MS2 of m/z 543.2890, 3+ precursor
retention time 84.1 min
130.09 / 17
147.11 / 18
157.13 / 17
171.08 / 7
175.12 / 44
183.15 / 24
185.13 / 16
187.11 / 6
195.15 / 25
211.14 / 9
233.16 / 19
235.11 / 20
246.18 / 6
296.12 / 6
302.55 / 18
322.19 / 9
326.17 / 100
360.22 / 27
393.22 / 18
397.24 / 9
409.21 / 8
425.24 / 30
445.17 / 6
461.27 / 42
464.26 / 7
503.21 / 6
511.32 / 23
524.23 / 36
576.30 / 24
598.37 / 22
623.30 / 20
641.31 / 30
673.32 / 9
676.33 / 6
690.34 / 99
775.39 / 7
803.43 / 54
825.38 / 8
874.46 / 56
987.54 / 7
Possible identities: {"ESPLDVIAINDTGGVK": 0.99}
Mods: none | Chemical formula: C70H118N18O26 | Backbone bonds with an ion: 9 of 15 | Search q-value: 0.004 | Protein: Glyceraldehyde-3-phosphate dehydrogenase (KK1_044143, A0A151QX09) | Protein positions: 92-107 | Taxon: Cajanus cajan | Measured neutral mass: 1626.845 Da | Stretches of unproven order: E1-V6
Explained peaks: [(130.09, "y1-NH3"), (147.11, "y1"), (157.13, "internal IA-CO"), (183.15, "internal PL-CO"), (185.13, "internal IA"), (211.14, "internal PL"), (246.18, "y2"), (296.12, "b3-H2O"), (326.17, "internal PLD"), (360.22, "y4"), (409.21, "b4-H2O"), (425.24, "internal PLDV"), (461.27, "y5"), (524.23, "b5-H2O"), (576.30, "y6"), (623.30, "b6-H2O"), (641.31, "b6"), (673.32, "y7-NH3"), (690.34, "y7"), (803.43, "y8"), (874.46, "y9"), (987.54, "y10")]

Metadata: This sample is of Cajanus cajan origin. Experimental condition: material: leaf. The protease used was trypsin. Analysis was carried out on Q Exactive HF.